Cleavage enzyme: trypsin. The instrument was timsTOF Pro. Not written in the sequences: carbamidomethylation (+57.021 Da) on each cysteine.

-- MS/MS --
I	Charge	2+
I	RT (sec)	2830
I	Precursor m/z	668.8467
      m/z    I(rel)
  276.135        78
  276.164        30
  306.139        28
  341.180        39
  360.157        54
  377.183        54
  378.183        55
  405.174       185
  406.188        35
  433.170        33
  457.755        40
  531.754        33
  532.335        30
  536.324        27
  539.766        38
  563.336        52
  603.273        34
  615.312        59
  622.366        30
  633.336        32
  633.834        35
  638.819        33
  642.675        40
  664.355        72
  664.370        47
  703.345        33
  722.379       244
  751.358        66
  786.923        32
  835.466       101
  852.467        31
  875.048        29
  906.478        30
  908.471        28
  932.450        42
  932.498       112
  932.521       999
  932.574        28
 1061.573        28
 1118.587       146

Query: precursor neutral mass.
Mass (neutral) 1335.679 Da, computed as (m/z − 1.00728) × 2.

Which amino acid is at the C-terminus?
Arginine, written R.

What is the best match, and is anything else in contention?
{"AFGEPLGEFLTR": "firm"}

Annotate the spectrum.
y2 276.164, y4 536.324, y6 722.379, y7 835.466, y8 932.521, y9 1061.573, y10 1118.587, y11^2 633.336, b3 276.135, b4 405.174, b6 615.312, y8-H2O^2 457.755, a4 377.183, y11^2+i 633.834

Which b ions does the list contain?
b3, b4 and b6.

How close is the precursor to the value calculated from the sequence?
Error -2.6 ppm vs. calculated m/z 668.8484.